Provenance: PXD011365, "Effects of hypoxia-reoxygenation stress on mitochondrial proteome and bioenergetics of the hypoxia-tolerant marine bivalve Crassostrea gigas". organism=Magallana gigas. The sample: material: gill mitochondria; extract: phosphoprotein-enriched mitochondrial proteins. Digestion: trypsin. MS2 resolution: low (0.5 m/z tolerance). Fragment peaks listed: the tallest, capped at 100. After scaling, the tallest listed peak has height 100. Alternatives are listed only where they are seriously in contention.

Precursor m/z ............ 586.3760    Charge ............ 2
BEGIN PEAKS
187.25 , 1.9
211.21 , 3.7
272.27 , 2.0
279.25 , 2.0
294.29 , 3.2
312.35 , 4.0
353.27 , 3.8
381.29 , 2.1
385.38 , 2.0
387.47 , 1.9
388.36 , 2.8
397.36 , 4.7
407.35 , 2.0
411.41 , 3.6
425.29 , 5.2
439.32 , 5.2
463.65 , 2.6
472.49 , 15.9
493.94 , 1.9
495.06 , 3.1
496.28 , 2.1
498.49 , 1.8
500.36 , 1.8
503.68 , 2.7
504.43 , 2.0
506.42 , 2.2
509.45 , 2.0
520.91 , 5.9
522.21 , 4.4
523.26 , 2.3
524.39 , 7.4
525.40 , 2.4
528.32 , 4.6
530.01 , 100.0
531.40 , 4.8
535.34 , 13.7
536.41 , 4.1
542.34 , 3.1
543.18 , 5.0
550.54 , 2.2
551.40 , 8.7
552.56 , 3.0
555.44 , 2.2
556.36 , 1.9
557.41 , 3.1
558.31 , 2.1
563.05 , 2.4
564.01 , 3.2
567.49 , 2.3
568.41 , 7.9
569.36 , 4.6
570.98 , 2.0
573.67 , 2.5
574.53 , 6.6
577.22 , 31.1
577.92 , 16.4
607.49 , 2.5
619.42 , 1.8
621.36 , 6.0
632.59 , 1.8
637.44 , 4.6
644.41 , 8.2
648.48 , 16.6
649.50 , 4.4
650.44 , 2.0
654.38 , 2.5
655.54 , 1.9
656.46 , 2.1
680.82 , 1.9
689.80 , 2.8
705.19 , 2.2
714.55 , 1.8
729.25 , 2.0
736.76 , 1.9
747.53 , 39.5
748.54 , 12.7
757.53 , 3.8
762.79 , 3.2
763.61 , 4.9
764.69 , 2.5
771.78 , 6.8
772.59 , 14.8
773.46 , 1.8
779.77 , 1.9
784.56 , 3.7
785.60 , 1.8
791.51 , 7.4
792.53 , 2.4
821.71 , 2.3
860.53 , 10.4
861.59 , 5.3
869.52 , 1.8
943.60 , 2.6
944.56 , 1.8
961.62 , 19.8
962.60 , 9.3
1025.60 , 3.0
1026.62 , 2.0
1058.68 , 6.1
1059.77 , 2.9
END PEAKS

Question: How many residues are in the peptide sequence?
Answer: Length: 10 residues.

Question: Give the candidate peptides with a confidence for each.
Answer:
  IPTIVLFLQK (prob. 0.99)

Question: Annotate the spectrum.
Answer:
  211.21 b2
  294.29 b3-H2O
  312.35 b3
  388.36 y3
  397.36 a4
  407.35 b4-H2O
  425.29 b4
  472.49 y8-H2O++
  506.42 b5-H2O
  524.39 b5
  525.40 b5 13C
  530.01 y9++
  535.34 y4
  536.41 y4 13C
  577.22 p-H2O++
  637.44 b6
  648.48 y5
  649.50 y5 13C
  747.53 y6
  748.54 y6 13C
  784.56 b7
  785.60 b7 13C
  860.53 y7
  861.59 y7 13C
  943.60 y8-H2O
  961.62 y8
  962.60 y8 13C
  1025.60 b9
  1026.62 b9 13C
  1058.68 y9
  1059.77 y9 13C

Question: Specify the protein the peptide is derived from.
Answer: Myosin-Id (CGI_10014541, K1QZN3), residues 722 to 731 (other genes whose proteins hold it: 2).

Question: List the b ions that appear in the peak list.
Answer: b2, b3, b4, b5, b6, b7 and b9.

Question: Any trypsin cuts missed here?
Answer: No missed sites.

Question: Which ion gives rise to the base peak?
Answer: The signal at m/z 530.01 corresponds to y9++, namely the last 9 residues (PTIVLFLQK), charge 2+.